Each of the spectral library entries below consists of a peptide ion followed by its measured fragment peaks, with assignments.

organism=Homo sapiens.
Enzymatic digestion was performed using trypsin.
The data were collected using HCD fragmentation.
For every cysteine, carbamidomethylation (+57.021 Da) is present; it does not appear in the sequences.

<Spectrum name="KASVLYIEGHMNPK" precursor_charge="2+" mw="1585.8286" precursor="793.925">
<mz_array>129.103 140.731 145.071 148.324 151.486 162.565 194.299 197.165 201.145 215.281 229.217 244.167 258.566 294.952 354.209 358.209 386.244 471.326 519.937 683.325 701.713 785.410 812.371 925.460 1080.607 1088.517 1138.546 1201.615 1343.696</mz_array>
<intensity_array>36 9 10 9 8 10 11 15 12 13 12 59 12 33 14 19 25 17 18 36 18 31 25 62 20 100 18 74 42</intensity_array>
<annotation>"y1-H2O" "" "" "" "" "" "" "" "" "" "" "y2" "" "" "" "y3" "b4" "" "" "y6" "" "p-NH3²⁺" "y7" "y8" "" "y9" "" "y10" "b12"</annotation>
</Spectrum>
Confidence: almost certain, 99%

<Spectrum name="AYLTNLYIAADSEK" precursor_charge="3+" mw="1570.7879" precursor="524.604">
<mz_array>101.072 102.056 110.072 115.087 117.066 119.050 120.081 129.066 129.102 130.086 136.076 143.082 145.061 147.113 157.134 175.120 178.054 181.061 183.113 183.149 185.129 187.072 187.144 197.129 198.088 199.071 199.181 200.140 203.067 207.113 210.026 215.139 216.098 217.082 226.084 226.118 228.134 235.108 240.134 244.093 249.160 256.094 258.109 258.145 261.156 274.104 275.176 276.156 277.155 284.162 287.102 299.171 303.171 311.172 312.076 314.101 327.130 329.183 345.140 348.192 360.192 363.188 365.185 383.192 385.136 391.201 397.248 400.222 403.147 431.231 442.265 447.220 449.240 456.170 460.203 474.175 478.215 492.245 518.260 528.246 531.244 545.273 546.261 549.253 560.312 563.282 602.281 605.331 620.290 631.349 641.331 658.356 659.346 676.370 678.388 715.363 733.374 804.425 806.447 896.437</mz_array>
<intensity_array>2 2 2 2 1 5 12 1 13 7 100 4 1 10 2 2 1 1 1 2 3 1 2 3 2 3 7 4 1 26 5 4 9 2 2 2 3 14 2 2 7 2 4 6 3 2 1 4 4 1 2 2 3 5 2 2 2 10 2 4 2 16 1 2 2 2 1 2 2 2 2 2 2 2 2 2 11 1 2 2 2 3 3 16 1 3 2 2 32 3 2 2 4 5 2 1 19 1 1 6</intensity_array>
<annotation>"" "E immonium" "" "int. AA-CO" "" "" "" "" "y1-H2O" "y1-NH3" "Y immonium" "int. AA" "" "y1" "int. IA-CO" "" "" "" "" "" "int. IA" "int. AD" "int. LT-CO" "int. LT-H2O" "int. TN-H2O" "int. SE-H2O" "" "int. NL-CO" "int. DS" "a2" "" "int. LT" "int. TN" "int. SE" "" "" "int. NL" "b2" "" "" "int. YL-CO" "int. ADS-H2O" "int. AAD" "y2-H2O" "" "int. ADS" "" "y2" "int. YL" "" "" "" "" "int. LTN-H2O" "" "" "" "int. LTN" "int. AADS" "b3" "" "y3" "" "" "" "int. NLY" "" "" "int. ADSE" "b4-H2O" "int. LTNL" "" "b4" "" "y4-H2O" "" "y4" "int. YLTN" "" "" "y5-H2O" "b5-H2O" "b5-NH3" "y5" "" "b5" "y6-H2O" "" "y6" "" "" "b6-H2O" "b6-NH3" "b6" "" "y7-H2O" "y7" "" "" "y8"</annotation>
</Spectrum>
Confidence: almost certain, 99%

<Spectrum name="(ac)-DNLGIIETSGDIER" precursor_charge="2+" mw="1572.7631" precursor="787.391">
<mz_array>101.071 102.055 110.072 115.087 116.071 120.081 129.066 129.103 130.050 130.086 136.076 141.103 143.118 147.113 155.081 157.061 157.134 158.092 159.091 171.113 173.129 175.119 178.053 183.113 183.149 185.057 185.092 185.128 185.165 187.108 189.088 197.129 199.181 200.103 200.139 201.123 202.083 203.066 207.113 210.025 211.108 211.144 213.160 215.139 216.098 223.155 226.082 226.119 227.176 228.134 229.118 239.114 240.098 242.150 243.135 244.093 244.166 251.151 254.077 255.060 257.124 272.088 303.213 313.188 339.166 340.151 342.202 357.178 367.161 368.146 385.173 416.299 417.246 424.184 425.167 442.195 451.197 538.254 550.267 553.358 555.278 589.296 668.382 676.326 732.332 733.346 760.403 777.378 778.371 831.437 888.408 906.419 964.503 976.489 1019.502 1065.536 1116.552 1132.590 1189.611 1217.592</mz_array>
<intensity_array>33 13 38 8 8 53 16 51 8 12 42 10 8 21 10 10 10 10 8 10 10 87 8 12 9 14 8 9 15 7 8 12 54 9 9 39 8 11 9 20 10 11 8 26 13 7 8 12 28 19 16 8 11 10 13 12 12 8 13 21 8 98 8 7 9 10 19 13 19 11 32 13 33 13 25 57 9 9 8 52 8 11 11 15 10 11 19 40 13 9 10 52 18 9 100 10 9 16 43 9</intensity_array>
<annotation>"" "E immonium" "" "" "" "" "" "" "a1" "" "" "" "int. LG-CO" "" "" "" "" "y1-NH3" "" "int. LG" "" "y1" "" "" "" "" "" "" "" "" "int. TS" "" "int. II-CO" "" "int. NL-CO" "int. DI-CO" "" "" "" "" "" "" "" "int. IE-CO" "" "" "" "" "int. II" "int. NL" "int. DI" "" "" "" "int. IE" "a2" "" "" "b2-H2O" "b2-NH3" "" "b2" "" "" "" "" "" "a3" "b3-H2O" "b3-NH3" "b3" "" "y3" "b4-H2O" "b4-NH3" "b4" "" "b5-NH3" "" "" "b5" "y5" "" "y6" "" "" "" "y7" "" "" "y8-H2O" "y8" "" "" "y9" "" "" "y10" "y11" ""</annotation>
</Spectrum>
Confidence: almost certain, 99%